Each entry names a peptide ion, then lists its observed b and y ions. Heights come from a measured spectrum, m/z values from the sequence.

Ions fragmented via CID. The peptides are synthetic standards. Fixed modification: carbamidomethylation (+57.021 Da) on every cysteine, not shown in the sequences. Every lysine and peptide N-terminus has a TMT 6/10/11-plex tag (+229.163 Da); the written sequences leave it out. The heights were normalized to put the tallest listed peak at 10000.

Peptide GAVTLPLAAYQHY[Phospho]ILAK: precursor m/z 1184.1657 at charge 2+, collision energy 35
[358.229,1300] (b2+)
[376.276,3999] (y1+)
[447.313,1300] (y2+)
[457.297,2600] (b3+)
[558.345,5298] (b4+)
[560.397,1801] (y3+)
[671.429,8501] (b5+)
[672.849,2300] (y8++)
[673.481,1500] (y4+)
[708.368,400] (y9++)
[726.414,2100] (b12++)
[743.886,1000] (y10++)
[768.482,600] (b6+)
[800.429,800] (y11++)
[847.929,2200] (b13++)
[848.955,1899] (y12++)
[881.566,3301] (b7+)
[904.471,900] (b14++)
[905.497,3301] (y13++)
[916.511,2100] (y5+)
[952.603,4500] (b8+)
[956.021,4199] (y14++)
[961.013,1200] (b15++)
[996.531,1899] (b16++)
[1005.555,2200] (y15++)
[1023.640,3701] (b9+)
[1041.073,1400] (y16++)
[1053.570,2800] (y6+)
[1186.703,700] (b10+)
[1314.762,2300] (b11+)
[1344.691,2900] (y8+)
[1415.729,3301] (y9+)
[1451.821,1500] (b12+)
[1486.766,2600] (y10+)
[1599.850,3601] (y11+)
[1694.850,800] (b13+)
[1696.902,10000] (y12+)
[1807.935,1300] (b14+)
[1809.987,1000] (y13+)
[1911.034,1200] (y14+)
[1921.019,1300] (b15+)
[1992.056,1899] (b16+)

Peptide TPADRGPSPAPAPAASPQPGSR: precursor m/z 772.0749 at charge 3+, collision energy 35
[331.218,1300] (b1+)
[385.722,400] (b5++)
[400.206,300] (y8++)
[414.232,300] (b6++)
[416.225,600] (y4+)
[484.251,1300] (y10++)
[499.308,100] (b3+)
[506.275,500] (b8++)
[519.770,100] (y11++)
[544.284,100] (y5+)
[554.801,300] (b9++)
[568.296,500] (y12++)
[590.320,1600] (b10++)
[614.335,2200] (b4+)
[638.846,700] (b11++)
[641.337,1300] (y6+)
[652.341,300] (y14++)
[674.365,2900] (b12++)
[722.891,200] (b13++)
[728.369,1000] (y7+)
[744.384,500] (y16++)
[758.409,1100] (b14++)
[793.928,500] (b15++)
[799.406,500] (y8+)
[827.457,200] (b6+)
[837.444,1600] (b16++)
[850.945,5601] (y18++)
[870.443,400] (y9+)
[908.458,200] (y19++)
[950.000,3401] (b18++)
[967.496,2700] (y10+)
[992.503,10000] (y21++)
[1011.542,100] (b8+)
[1027.037,100] (b20++)
[1038.533,400] (y11+)
[1070.553,1200] (b21++)
[1135.585,1801] (y12+)
[1179.632,600] (b10+)
[1206.623,200] (y13+)
[1303.675,400] (y14+)
[1347.722,300] (b12+)
[1487.760,100] (y16+)
[1544.782,300] (y17+)

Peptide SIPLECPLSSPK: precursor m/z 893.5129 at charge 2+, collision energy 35
[317.202,2200] (b1+)
[376.276,900] (y1+)
[429.268,300] (y6++)
[430.286,5000] (b2+)
[473.328,4600] (y2+)
[527.339,200] (b3+)
[560.361,1400] (y3+)
[640.423,1000] (b4+)
[647.393,1801] (y4+)
[760.477,400] (y5+)
[769.466,3501] (b5+)
[857.529,4700] (y6+)
[929.496,2100] (b6+)
[1017.560,3201] (y7+)
[1139.633,1000] (b8+)
[1146.603,1000] (y8+)
[1226.665,1000] (b9+)
[1259.687,300] (y9+)
[1313.697,1200] (b10+)
[1356.740,10000] (y10+)
[1469.823,500] (y11+)

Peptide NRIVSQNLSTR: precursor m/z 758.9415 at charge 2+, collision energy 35
[276.167,540] (y2+)
[344.213,1081] (b1+)
[363.199,1081] (y3+)
[400.253,540] (b5++)
[464.282,811] (b6++)
[476.283,1621] (y4+)
[500.314,4324] (b2+)
[521.304,5947] (b7++)
[577.846,3513] (b8++)
[587.339,2162] (y10++)
[590.326,1892] (y5+)
[613.398,1892] (b3+)
[621.362,5947] (b9++)
[671.886,7568] (b10++)
[712.467,5405] (b4+)
[718.384,2433] (y6+)
[799.499,540] (b5+)
[805.416,2703] (y7+)
[904.485,3784] (y8+)
[927.557,1621] (b6+)
[1017.569,10000] (y9+)
[1041.600,2703] (b7+)
[1154.684,2162] (b8+)
[1173.670,540] (y10+)
[1241.716,2162] (b9+)
[1342.764,6484] (b10+)